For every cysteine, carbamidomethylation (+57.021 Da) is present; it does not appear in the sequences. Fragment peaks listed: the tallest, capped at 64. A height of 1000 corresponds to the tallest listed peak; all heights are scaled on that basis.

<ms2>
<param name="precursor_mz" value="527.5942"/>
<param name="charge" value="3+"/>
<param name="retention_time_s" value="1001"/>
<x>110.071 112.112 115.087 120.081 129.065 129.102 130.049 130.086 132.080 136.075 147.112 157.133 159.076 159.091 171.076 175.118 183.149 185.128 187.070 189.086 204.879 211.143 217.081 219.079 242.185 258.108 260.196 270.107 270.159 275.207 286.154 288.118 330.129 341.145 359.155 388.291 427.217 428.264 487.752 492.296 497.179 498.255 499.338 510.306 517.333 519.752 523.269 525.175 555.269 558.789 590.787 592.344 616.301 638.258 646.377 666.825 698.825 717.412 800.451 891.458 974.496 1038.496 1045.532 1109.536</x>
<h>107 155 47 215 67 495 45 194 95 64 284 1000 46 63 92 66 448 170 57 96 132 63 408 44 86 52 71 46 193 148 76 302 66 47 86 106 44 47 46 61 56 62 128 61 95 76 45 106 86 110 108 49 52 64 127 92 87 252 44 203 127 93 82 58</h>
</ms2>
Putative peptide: unidentified

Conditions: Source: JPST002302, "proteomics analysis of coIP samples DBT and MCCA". The sample derives from Mus musculus. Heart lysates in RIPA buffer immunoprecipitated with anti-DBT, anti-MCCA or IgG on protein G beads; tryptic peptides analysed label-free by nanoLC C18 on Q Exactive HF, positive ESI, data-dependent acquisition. Sample conditions: genotype: wild type; treatment: anti-MCCA antibody pull-down. The digesting enzyme was trypsin. The fragments were produced by HCD.